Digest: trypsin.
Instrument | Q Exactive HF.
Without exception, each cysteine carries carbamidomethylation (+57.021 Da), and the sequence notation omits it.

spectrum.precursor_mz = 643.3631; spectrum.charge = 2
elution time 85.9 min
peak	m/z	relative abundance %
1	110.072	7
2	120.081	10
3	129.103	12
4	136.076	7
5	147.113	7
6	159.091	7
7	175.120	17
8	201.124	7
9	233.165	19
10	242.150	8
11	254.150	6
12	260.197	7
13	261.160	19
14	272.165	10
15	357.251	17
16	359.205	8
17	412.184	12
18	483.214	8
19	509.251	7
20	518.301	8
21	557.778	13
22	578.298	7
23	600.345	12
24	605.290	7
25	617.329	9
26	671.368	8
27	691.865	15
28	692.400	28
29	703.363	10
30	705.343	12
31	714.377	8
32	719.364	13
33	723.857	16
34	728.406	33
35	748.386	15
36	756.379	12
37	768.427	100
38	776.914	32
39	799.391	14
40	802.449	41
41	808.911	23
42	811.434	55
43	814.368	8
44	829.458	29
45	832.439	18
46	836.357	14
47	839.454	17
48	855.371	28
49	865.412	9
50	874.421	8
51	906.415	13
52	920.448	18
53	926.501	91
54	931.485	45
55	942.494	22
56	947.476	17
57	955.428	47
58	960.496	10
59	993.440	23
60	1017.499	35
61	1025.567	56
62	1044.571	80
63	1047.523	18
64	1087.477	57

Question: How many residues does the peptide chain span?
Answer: 12 amino acid residues.

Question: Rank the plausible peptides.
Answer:
1. LFVSAPANEPLK, confident

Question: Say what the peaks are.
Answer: 147.113 [y(1)], 260.197 [y(2)], 357.251 [y(3)], 600.345 [y(5)], 671.368 [y(6)], 768.427 [y(7)], 839.454 [y(8)], 926.501 [y(9)], 1025.567 [y(10)], 261.160 [b(2)], 518.301 [b(5)], 129.103 [y(1)-H2O], 233.165 [a(2)], 412.184 [int PANE], 120.081 [imm(F)]

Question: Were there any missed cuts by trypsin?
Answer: The peptide contains none.

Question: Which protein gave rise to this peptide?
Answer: ATP-dependent RNA helicase (BN1205_017900, V4ZWE9, Toxoplasma gondii), residues 695 to 706.